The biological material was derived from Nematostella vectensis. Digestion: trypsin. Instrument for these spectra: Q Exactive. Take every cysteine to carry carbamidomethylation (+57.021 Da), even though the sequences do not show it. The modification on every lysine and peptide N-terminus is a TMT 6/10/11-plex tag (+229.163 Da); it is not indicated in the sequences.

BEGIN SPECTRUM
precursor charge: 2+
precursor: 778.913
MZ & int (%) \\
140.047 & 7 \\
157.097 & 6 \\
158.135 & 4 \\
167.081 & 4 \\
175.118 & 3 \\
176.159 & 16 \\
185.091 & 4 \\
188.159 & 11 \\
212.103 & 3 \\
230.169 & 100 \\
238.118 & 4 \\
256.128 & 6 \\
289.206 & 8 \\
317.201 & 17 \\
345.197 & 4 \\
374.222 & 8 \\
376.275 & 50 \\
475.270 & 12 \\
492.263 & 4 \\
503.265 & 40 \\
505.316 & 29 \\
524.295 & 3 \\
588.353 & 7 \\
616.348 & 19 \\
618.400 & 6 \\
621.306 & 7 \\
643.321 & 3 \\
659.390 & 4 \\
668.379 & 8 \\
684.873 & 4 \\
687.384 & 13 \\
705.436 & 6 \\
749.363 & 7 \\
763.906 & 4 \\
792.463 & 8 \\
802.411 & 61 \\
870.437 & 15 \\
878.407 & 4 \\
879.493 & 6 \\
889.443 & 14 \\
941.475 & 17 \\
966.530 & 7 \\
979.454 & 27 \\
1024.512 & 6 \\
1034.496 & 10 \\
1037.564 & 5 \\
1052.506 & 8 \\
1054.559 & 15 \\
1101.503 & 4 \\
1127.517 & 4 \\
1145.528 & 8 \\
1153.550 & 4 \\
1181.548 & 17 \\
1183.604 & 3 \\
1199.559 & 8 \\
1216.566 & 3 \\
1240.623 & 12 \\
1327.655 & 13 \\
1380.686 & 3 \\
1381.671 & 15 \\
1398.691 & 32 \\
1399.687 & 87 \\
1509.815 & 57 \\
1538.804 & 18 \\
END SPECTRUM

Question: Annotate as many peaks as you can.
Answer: 376.275: y1 +K; 505.316: y2 +E; 668.379: y3 +Y; 870.437: y5 +DS; 941.475: y6 +A; 1054.559: y7 +L; 1183.604: y8 +E; 1240.623: y9 +G; 317.201: b1 +S; 374.222: b2 +G; 503.265: b3 +E; 616.348: b4 +L; 687.384: b5 +A; 802.411: b6 +D; 889.443: b7 +S; 1052.506: b8 +Y; 1181.548: b9 +E; 1034.496: b8-H2O; 289.206: a1; 475.270: a3; 588.353: a4; 659.390: a5; 1024.512: a8; 1153.550: a9; 230.169: whole tag

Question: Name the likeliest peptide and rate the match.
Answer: SGELADSYEK
Confidence: confident, 99%

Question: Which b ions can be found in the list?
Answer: b1, b2, b3, b4, b5, b6, b7, b8 and b9.